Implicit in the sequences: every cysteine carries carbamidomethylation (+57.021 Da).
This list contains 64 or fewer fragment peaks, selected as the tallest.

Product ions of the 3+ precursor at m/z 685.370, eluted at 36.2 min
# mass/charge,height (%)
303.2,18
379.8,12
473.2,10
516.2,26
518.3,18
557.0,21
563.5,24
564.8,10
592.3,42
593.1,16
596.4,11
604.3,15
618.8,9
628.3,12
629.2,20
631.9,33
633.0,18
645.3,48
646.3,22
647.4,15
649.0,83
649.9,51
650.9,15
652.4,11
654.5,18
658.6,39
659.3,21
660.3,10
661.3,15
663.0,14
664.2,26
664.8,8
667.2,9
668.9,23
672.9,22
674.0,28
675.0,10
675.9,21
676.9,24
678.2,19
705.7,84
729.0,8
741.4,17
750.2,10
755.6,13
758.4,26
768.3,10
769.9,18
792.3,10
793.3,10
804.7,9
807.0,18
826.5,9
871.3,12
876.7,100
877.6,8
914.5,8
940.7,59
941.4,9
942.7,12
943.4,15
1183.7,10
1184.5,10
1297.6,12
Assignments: y2 at 303.2 | y6^2 at 379.8 | y4 at 516.2 | b10^2 at 557.0 | b11^2 at 592.3 | y5-NH3 at 628.3 | y5 at 645.3 | y5 M+1 at 646.3 | b12^2 at 649.0 | y11^2 at 658.6 | b13^2 at 705.7 | y6-NH3 at 741.4 | y6 at 758.4 | b14^2 at 769.9 | b16^2 at 876.7 | b17^2 at 940.7 | y8 at 942.7 | b11 at 1183.7 | y10 at 1184.5
Best candidate: DLPAKDVMELALIENVQR (very strong)
PTMs: none
Formula: C89H152N24O29S
Cleavages seen: 9 of 17
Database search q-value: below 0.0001
Precursor neutral mass: 2053.088 Da

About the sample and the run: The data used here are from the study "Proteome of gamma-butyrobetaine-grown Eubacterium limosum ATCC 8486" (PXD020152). Taxon: Eubacterium limosum. Experimental condition: strain: ATCC 8486; genome: CP019962.1; material: cells; treatment: gamma-butyrobetaine as growth substrate; dose: 50 mM; medium: defined anaerobic low salt medium. Enzymatic digestion was performed using trypsin. Spectra were acquired on Orbitrap Fusion. MS2 resolution: low (0.5 m/z tolerance).